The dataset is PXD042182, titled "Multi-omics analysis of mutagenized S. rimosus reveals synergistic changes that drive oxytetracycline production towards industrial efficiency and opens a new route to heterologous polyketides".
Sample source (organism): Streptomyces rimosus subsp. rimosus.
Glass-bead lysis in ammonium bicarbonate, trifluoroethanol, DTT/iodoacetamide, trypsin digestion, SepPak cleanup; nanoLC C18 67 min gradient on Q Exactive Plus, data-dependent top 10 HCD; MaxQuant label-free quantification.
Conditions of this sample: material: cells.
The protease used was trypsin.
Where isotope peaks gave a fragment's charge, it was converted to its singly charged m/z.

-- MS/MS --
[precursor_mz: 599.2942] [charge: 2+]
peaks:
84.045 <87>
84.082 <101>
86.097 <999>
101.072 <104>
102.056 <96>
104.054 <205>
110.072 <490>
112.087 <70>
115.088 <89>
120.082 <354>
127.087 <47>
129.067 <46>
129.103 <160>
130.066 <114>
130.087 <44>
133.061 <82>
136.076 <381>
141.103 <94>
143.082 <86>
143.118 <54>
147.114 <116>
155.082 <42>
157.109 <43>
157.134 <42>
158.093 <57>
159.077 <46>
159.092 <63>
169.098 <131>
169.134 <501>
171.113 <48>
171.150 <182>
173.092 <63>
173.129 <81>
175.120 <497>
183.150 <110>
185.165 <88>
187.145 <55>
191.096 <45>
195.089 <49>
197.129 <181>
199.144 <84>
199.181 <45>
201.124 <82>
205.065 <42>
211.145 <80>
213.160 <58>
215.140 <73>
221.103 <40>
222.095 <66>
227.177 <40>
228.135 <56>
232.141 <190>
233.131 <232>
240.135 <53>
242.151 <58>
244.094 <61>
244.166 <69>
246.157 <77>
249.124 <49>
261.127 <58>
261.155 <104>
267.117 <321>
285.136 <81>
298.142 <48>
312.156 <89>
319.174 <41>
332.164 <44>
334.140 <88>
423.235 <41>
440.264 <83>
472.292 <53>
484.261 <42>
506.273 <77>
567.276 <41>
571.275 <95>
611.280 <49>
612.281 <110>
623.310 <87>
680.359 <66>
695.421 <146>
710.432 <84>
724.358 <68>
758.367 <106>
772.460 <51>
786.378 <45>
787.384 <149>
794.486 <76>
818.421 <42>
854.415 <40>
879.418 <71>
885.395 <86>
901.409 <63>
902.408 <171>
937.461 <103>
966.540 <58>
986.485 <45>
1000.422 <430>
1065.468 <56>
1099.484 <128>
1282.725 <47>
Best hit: M(ox)IAADLGFSEK
Reliability: very high, 99%
Modifications: oxidation on M1
Molecular formula: C52H84N12O18S
Precursor error: -0.7 ppm
Matched intensity: 26%
Backbone bonds with an ion: 5 of 10
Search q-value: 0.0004
Species: Streptomyces rimosus
Measured neutral mass: 1196.574 Da
Order not shown by the fragments: M1-I2, A4-D5, G7-E10
Assigned peaks:
147.114  y1
567.276  y5
680.359  y6
937.461  y9
261.127  b2
332.164  b3
129.103  y1-H2O
130.087  y1-NH3
197.129  b2-CH4SO
233.131  a2
84.045  immonium E-H2O
84.082  immonium K-NH3
86.097  immonium L/I
102.056  immonium E
104.054  immonium M
120.082  immonium F